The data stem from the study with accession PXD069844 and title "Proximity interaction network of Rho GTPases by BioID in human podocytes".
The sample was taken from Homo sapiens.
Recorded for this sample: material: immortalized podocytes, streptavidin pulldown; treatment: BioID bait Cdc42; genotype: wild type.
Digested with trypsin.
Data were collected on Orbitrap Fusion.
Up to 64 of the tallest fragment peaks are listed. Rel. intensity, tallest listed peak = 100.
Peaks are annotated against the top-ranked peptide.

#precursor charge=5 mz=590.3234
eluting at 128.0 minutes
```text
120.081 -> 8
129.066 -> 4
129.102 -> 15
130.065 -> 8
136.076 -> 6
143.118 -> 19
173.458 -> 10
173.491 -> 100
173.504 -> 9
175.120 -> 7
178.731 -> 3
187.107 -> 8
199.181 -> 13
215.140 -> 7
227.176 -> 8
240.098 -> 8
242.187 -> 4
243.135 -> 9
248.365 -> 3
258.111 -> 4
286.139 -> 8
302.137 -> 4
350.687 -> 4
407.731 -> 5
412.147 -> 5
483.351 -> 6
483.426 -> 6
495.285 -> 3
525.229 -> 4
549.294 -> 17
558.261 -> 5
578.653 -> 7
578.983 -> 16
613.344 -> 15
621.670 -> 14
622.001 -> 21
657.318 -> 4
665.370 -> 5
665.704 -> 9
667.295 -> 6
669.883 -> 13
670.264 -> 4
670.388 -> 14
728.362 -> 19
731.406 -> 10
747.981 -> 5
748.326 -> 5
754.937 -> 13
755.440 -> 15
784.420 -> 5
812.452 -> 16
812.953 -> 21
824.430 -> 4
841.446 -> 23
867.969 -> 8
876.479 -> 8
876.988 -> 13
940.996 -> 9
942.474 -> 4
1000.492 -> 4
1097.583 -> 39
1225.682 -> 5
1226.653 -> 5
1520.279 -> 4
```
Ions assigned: Imm-F (120.081), Imm-Y (136.076), y1 (175.120), a2 (215.140), b2 (243.135), y9++ (613.344), b6 (670.388), b10 (1097.583), y9 (1225.682)
Leading candidate: LEVLTNLANETNIPTVLREFQTYIR (tentative)
Measured neutral mass: 2946.581 Da